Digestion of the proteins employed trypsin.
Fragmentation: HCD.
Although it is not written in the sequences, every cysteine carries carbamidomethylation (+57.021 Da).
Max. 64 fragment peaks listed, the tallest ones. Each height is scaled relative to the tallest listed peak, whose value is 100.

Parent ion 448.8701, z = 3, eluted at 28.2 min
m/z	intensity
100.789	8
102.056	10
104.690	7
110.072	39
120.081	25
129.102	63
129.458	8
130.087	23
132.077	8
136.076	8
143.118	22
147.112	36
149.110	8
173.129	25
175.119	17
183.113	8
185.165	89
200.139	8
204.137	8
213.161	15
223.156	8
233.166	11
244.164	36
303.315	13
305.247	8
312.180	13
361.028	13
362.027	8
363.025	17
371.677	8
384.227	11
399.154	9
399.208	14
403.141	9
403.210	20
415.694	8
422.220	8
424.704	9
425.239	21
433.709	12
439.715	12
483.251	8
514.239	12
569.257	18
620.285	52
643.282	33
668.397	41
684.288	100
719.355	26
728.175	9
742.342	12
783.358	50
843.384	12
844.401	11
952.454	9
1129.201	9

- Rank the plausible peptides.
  {"NCQVTVEDSHR": "99%"}

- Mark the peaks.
  102.056 is immonium E; 110.072 is immonium H; 175.119 is y1; 312.180 is y2; 371.677 is y6++; 399.208 is y3; 403.141 is b3; 514.239 is y4; 643.282 is y5; 742.342 is y6; 843.384 is y7

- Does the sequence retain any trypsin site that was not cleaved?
  None present.

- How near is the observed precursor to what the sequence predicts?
  The calculated value is m/z 448.8702, and the resulting error is -0.3 ppm.

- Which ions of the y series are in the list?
  y1, y2, y3, y4, y5, y6 and y7.